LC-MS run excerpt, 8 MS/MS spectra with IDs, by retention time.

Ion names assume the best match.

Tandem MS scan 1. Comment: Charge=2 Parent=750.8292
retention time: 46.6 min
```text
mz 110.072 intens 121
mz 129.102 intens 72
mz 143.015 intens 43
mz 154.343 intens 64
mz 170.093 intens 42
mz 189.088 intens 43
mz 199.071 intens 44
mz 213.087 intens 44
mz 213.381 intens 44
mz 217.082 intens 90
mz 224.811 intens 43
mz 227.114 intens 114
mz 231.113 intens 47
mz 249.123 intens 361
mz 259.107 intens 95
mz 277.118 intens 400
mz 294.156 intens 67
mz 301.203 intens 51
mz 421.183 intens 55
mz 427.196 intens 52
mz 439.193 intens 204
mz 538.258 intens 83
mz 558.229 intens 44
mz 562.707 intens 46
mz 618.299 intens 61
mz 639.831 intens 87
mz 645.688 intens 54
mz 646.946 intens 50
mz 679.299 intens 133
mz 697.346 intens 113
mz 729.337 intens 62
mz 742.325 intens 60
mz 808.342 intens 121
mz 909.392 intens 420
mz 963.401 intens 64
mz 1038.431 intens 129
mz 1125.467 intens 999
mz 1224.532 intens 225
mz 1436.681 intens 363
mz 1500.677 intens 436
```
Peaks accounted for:
679.299: y7
808.342: y8 +E
1038.431: y10 +ET
1125.467: y11 +S
1224.532: y12 +V
277.118: b2 +EF
259.107: b2-H2O
249.123: a2
189.088: int(SE-CO)
199.071: int(SE-H2O)
217.082: int(SE)
Best match: EFVSETESRGSESG
Confidence: 0.90
Lower-ranked matches: none
Modified residues: none | Precursor mass error: +4.2 ppm | Share of listed intensity explained: 47% | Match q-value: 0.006

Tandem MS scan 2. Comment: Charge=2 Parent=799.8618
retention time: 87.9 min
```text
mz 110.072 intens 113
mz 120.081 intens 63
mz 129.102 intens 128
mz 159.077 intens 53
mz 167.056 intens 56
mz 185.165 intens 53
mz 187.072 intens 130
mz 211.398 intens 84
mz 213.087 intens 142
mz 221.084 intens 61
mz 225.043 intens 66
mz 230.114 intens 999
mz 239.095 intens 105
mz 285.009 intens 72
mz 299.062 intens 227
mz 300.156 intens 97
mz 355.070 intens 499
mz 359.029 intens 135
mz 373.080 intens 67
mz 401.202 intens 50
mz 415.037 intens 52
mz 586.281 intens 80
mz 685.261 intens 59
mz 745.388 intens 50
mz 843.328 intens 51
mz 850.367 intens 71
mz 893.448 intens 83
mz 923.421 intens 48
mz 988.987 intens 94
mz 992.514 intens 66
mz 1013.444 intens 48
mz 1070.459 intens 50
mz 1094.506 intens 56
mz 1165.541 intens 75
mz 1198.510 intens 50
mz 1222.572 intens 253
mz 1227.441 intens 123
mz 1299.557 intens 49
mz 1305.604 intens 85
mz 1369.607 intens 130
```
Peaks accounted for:
230.114: y2 +PN
843.328: y7
1013.444: y9 +VA
1198.510: y11 +NA
1299.557: y12 +T
187.072: b2 +DA
300.156: b3 +L
401.202: b4 +T
586.281: b6 +NA
893.448: b9 +VAH
992.514: b10 +V
1222.572: b12 +DD
1369.607: b13 +M(+15.99)
213.087: y2-NH3
850.367: y8-CH4SO
1305.604: b13-CH4SO
159.077: a2
110.072: imm H
Best match: DALTNAVAHVDDM(+15.99)PN
Confidence: 0.99
Lower-ranked matches: none
Modified residues: oxidation on M13 | Precursor mass error: +3.0 ppm | Share of listed intensity explained: 53% | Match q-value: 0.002

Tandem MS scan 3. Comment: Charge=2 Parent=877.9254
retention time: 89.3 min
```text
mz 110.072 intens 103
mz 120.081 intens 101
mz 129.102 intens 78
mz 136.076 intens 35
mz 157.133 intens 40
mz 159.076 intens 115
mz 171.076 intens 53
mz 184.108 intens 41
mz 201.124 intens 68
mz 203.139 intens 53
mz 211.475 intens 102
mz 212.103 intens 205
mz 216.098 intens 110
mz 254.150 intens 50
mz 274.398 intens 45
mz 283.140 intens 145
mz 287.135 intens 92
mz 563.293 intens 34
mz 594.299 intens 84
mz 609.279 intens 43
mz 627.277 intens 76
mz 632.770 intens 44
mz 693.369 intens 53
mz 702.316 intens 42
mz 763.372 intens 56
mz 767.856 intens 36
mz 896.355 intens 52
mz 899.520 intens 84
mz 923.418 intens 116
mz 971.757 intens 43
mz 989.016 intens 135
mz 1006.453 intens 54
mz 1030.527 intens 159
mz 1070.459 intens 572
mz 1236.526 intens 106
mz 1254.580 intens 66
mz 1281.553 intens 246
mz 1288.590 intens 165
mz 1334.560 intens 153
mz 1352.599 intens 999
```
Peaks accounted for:
203.139: y2 +AL
216.098: b2 +TN
287.135: b3 +A
594.299: b6 +VAH
693.369: b7 +V
923.418: b9 +DD
1070.459: b10 +M(+15.99)
1281.553: b12 +PN
1352.599: b13 +A
1006.453: b10-CH4SO
632.770: b12-NH3²⁺
1288.590: b13-CH4SO
767.856: b15-H2O²⁺
159.076: int(SA)
184.108: int(PN-CO)
201.124: int(LS)
212.103: int(PN)
283.140: int(PNA)
110.072: imm H
Best match: TNAVAHVDDM(+15.99)PNALSAL
Confidence: 0.99
Lower-ranked matches: none
Modified residues: oxidation on M10 | Precursor mass error: +3.3 ppm | Share of listed intensity explained: 68% | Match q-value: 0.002

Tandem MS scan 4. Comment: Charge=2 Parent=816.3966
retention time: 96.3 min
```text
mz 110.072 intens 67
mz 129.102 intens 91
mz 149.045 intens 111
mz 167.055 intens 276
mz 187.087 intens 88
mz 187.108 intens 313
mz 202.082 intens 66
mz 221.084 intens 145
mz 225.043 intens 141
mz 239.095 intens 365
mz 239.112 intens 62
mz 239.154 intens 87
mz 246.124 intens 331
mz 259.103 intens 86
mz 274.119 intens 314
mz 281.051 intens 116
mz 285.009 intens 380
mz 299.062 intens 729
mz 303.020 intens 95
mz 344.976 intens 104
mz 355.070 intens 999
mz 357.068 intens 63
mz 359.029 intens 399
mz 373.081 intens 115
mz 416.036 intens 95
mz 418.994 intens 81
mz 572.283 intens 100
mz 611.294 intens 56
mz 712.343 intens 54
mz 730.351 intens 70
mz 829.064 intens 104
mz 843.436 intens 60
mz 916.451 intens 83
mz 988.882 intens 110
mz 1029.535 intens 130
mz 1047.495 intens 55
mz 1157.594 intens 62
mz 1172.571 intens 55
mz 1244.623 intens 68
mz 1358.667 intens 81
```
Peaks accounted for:
187.108: y2 +PA
572.283: y5 +HTF
916.451: y9
1029.535: y10 +L
1157.594: y12 +GA
1244.623: y13 +S
1358.667: y14 +N
274.119: b2 +SW
246.124: a2
259.103: int(NSG)
110.072: imm H
Best match: SWNSGALTSGVHTFPA
Confidence: 0.90
Lower-ranked matches: none
Modified residues: none | Precursor mass error: +2.9 ppm | Share of listed intensity explained: 24% | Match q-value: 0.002

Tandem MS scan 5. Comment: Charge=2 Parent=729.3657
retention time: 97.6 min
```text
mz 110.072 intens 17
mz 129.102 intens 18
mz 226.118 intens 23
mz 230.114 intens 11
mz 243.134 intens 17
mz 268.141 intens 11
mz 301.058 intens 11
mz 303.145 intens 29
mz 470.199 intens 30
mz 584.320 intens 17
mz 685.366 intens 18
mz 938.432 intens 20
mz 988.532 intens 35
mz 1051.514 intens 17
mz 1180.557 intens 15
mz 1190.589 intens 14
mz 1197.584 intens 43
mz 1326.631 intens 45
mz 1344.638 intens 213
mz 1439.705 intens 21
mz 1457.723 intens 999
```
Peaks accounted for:
988.532: y8
1190.589: y10 +SD
268.141: b2 +(-17.03)-QR
470.199: b4 +SD
1197.584: b10
1326.631: b11 +E
243.134: y2-H2O
938.432: b8-NH3
1051.514: b9-NH3
1180.557: b10-NH3
1457.723: precursor
Best match: (-17.03)-QRSDLSRELEEI
Confidence: 0.90
Lower-ranked matches: none
Modified residues: cyclisation to pyroglutamate on the N-terminus | Precursor mass error: +0.7 ppm | Share of listed intensity explained: 77% | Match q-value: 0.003

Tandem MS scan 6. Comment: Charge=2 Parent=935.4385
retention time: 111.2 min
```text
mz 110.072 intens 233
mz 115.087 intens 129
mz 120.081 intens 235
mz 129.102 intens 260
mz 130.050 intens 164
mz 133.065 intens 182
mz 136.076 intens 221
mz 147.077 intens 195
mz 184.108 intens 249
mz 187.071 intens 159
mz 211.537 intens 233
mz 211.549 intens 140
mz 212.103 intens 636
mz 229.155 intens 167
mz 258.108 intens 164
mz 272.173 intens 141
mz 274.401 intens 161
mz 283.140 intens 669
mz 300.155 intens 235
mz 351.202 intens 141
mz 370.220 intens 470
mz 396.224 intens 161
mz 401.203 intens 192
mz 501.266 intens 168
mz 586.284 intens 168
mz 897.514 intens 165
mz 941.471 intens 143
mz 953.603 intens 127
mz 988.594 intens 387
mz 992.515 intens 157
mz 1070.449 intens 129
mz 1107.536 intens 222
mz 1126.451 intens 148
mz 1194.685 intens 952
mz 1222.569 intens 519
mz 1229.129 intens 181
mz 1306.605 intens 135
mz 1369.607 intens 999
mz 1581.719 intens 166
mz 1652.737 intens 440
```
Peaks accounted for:
501.266: y5
187.071: b2 +DA
300.155: b3 +L
401.203: b4 +T
586.284: b6 +NA
992.515: b10
1107.536: b11 +D
1222.569: b12 +D
1369.607: b13 +M(+15.99)
283.140: int(PNA)
396.224: int(PNAL)
110.072: imm H
Best match: DALTNAVAHVDDM(+15.99)PNALS
Confidence: 0.90
Lower-ranked matches: none
Modified residues: oxidation on M13 | Precursor mass error: +2.7 ppm | Share of listed intensity explained: 36% | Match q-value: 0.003

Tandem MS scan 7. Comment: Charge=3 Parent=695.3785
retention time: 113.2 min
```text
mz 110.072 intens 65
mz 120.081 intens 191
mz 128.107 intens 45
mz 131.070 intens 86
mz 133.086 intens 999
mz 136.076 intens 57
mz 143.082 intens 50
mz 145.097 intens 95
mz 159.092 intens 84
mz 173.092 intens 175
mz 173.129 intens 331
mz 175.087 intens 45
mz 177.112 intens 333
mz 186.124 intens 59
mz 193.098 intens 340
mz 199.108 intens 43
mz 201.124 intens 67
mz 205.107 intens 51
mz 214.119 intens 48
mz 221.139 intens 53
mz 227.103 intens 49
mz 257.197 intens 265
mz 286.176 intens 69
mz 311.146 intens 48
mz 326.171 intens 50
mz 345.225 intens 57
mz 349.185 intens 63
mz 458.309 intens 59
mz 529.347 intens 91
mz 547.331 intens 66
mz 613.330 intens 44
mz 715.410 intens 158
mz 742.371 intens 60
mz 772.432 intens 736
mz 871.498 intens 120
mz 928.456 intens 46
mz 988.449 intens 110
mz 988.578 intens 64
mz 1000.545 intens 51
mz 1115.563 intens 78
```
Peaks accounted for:
345.225: y3 +GRL
458.309: y4 +L
529.347: y5 +A
715.410: y7 +GE
772.432: y8 +G
871.498: y9 +V
1000.545: y10 +E
1115.563: y11 +D
173.092: b2 +TA
286.176: b3 +L
145.097: a2
214.119: int(VGG)
159.092: imm W
Best match: TALWGKVNVDEVGGEALGRL
Confidence: 0.99
Lower-ranked matches: none
Modified residues: none | Precursor mass error: +3.6 ppm | Share of listed intensity explained: 33% | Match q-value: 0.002

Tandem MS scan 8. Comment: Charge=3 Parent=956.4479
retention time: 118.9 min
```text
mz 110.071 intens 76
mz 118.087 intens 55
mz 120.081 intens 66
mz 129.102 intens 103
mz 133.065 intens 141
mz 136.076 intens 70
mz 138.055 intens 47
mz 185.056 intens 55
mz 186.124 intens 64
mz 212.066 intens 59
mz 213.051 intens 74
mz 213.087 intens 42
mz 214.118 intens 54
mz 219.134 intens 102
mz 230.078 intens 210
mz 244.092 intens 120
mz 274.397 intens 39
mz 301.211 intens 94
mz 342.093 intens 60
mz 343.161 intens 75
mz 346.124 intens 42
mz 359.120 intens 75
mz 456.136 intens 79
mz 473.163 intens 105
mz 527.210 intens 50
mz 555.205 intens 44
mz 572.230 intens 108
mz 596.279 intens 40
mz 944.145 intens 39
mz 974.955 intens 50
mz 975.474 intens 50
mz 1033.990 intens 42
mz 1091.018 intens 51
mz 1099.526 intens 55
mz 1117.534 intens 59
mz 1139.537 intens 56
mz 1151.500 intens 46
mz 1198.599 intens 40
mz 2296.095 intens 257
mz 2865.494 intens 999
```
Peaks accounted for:
118.087: y1 +V
219.134: y2 +T
2296.095: y19
230.078: b2 +DN
359.120: b3 +E
473.163: b4 +N
572.230: b5 +V
1139.537: y19-H2O²⁺
212.066: b2-H2O
213.051: b2-NH3
342.093: b3-NH3
456.136: b4-NH3
555.205: b5-NH3
343.161: int(ENV)
346.124: int(DET)
110.071: imm H
136.076: imm Y
Best match: DNENVVNEYSSELEKHQLYIDETV
Confidence: 0.90
Lower-ranked matches: none
Modified residues: none | Precursor mass error: +2.6 ppm | Share of listed intensity explained: 40% | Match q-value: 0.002

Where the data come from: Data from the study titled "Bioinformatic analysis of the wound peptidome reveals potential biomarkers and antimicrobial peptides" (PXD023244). In terms of species, the sample is from Homo sapiens. The study characterizes the low molecular weight peptidome of human wound fluids (sterile acute drainage fluid after mastectomy, and dressing fluid from non-infected and infected facial skin graft wounds) to find biomarkers and antimicrobial peptides. Wound fluid mixed with 8 M urea plus RapiGest, 30 kDa cut-off filtration, filtrate peptides analysed by C18 nanoLC-MS/MS on Orbitrap Fusion or Q Exactive HF-X, top-20 data-dependent acquisition, label free. Recorded for this sample: material: wound fluid; method: Q Exactive HF-X, label free, data-dependent acquisition. Take into account that no protease digestion was applied to these peptides.